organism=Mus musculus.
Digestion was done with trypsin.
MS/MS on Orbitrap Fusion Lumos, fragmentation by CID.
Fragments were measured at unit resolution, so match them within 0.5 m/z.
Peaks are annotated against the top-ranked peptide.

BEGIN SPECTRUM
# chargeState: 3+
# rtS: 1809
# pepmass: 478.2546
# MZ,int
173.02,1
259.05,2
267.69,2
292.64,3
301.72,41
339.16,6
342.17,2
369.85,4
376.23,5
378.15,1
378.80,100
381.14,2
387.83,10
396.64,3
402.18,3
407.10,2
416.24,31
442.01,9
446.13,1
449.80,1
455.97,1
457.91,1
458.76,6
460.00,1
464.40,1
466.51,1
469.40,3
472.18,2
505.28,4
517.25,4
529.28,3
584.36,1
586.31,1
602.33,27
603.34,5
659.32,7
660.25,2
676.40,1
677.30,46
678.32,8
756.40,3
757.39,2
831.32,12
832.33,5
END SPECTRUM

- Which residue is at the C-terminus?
  Lysine, written K.

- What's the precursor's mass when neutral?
  By the relation M = (m/z − 1.00728) × 3, M is 1431.742 Da.

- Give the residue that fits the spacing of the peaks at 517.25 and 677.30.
  Gap: 160.05 | Match: cysteine (C) with carbamidomethylation | Residue mass: 160.03

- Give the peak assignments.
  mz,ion
301.72,y3^2
339.16,b4^2
369.85,y5-H2O^2
376.23,y1
378.80,y5^2
387.83,b5^2
416.24,b6^2
458.76,y6^2
472.18,precursor-H2O^3
505.28,y2
517.25,b3
529.28,b8^2
602.33,y3
603.34,y3 M+1
659.32,y4
660.25,y4 M+1
677.30,b4
678.32,b4 M+1
756.40,y5
757.39,y5 M+1
831.32,b6
832.33,b6 M+1

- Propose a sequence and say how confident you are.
  [+229.1629]-SAEC[+57.0215]PGPEK[+229.1629] (very strong, 99%)

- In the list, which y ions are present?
  y1, y2, y3, y4, y5 and y6.

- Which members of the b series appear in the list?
  b3, b4, b5, b6 and b8.

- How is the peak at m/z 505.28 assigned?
  m/z 505.28, ion y2, the last 2 residues (EK), charge 1+.

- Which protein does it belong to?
  Fetuin-B (Fetub, Q9QXC1), residues 371 to 379.